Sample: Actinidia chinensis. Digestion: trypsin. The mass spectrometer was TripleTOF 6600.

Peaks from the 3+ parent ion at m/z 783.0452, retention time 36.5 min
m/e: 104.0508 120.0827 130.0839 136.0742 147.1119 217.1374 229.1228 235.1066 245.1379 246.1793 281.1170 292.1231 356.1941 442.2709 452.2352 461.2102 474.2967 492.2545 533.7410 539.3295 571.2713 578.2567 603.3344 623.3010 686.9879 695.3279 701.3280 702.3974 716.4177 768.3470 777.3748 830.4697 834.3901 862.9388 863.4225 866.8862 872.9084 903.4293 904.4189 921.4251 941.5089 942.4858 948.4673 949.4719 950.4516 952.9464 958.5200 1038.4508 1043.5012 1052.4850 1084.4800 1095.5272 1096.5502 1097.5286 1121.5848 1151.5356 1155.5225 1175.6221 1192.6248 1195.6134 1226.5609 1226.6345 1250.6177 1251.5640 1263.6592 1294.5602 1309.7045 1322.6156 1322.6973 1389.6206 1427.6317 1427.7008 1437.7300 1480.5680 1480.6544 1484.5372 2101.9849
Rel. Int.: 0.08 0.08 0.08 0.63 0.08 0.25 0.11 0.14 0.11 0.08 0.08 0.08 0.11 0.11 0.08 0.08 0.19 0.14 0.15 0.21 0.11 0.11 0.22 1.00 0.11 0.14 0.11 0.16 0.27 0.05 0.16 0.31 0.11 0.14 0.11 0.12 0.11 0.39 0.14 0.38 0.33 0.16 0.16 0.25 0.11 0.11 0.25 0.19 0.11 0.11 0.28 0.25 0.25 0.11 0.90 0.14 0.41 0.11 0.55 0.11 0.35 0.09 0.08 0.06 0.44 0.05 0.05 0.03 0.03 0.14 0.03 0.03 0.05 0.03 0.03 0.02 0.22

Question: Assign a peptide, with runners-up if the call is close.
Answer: HGPSLMPGGSYAAYQNIEDIVK
Confidence: high

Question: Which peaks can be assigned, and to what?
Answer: y_1 147.1119, y_2 246.1793, y_4 474.2967, y_5 603.3344, y_6 716.4177, y_7 830.4697, y_8 958.5200, y_9 1121.5848, y_10 1192.6248, y_11 1263.6592, y_16^2+ 862.9388, b_5 492.2545, b_6 623.3010, b_8 777.3748, b_9 834.3901, b_10 921.4251, b_10^2+ 461.2102, b_11 1084.4800, b_12 1155.5225, b_12^2+ 578.2567, b_13 1226.5609, b_14 1389.6206, b_14^2+ 695.3279, b_17^2+ 872.9084, b_20 2101.9849, y_1-NH3 130.0839, y_8-NH3 941.5089, y_21-H2O^2+ 1096.5502, b_10-H2O 903.4293, b_11-H2O^2+ 533.7410, internal YA 235.1066, internal QNI 356.1941, immonium M 104.0508, immonium Y 136.0742

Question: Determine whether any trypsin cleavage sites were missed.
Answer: None were missed.